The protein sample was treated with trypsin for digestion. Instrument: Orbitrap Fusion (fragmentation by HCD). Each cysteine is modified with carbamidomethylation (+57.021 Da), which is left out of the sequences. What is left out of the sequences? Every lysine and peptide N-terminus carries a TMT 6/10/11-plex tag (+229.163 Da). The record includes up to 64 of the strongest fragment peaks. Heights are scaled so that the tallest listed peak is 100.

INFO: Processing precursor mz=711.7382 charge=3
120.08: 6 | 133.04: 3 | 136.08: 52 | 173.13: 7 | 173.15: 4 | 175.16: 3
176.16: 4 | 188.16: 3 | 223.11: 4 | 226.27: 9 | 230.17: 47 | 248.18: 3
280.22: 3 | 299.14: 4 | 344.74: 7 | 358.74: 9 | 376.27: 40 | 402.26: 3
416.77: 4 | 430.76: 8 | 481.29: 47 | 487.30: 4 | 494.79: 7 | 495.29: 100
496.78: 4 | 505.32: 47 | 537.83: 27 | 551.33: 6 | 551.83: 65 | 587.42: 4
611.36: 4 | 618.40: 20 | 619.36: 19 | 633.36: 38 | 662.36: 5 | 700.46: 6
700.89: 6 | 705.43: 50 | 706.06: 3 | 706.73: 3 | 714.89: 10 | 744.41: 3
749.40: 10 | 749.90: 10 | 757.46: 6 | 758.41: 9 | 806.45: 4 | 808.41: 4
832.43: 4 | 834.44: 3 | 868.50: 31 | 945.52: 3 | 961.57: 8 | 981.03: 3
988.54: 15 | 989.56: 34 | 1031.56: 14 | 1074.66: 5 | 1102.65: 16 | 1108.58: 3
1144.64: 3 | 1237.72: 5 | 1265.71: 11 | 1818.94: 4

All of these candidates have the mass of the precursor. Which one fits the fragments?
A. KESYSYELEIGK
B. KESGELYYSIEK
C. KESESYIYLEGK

Answer: B

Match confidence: 0.99
Fragment assignments: 136.08 immonium Y, 230.17 cleaved tag, 358.74 b2^2, 376.27 y1, 402.26 b3^2, 430.76 b4^2, 487.30 y2-H2O, 495.29 b5^2, 505.32 y2, 551.83 b6^2, 587.42 b1, 618.40 y3, 633.36 b7^2, 705.43 y4, 706.06 precursor-NH3^3, 714.89 b8^2, 749.40 b9-H2O^2, 749.90 b9-H2O^2+i, 758.41 b9^2, 868.50 y5, 961.57 a5, 989.56 b5, 1031.56 y6, 1074.66 a6, 1102.65 b6, 1144.64 y7, 1237.72 a7, 1265.71 b7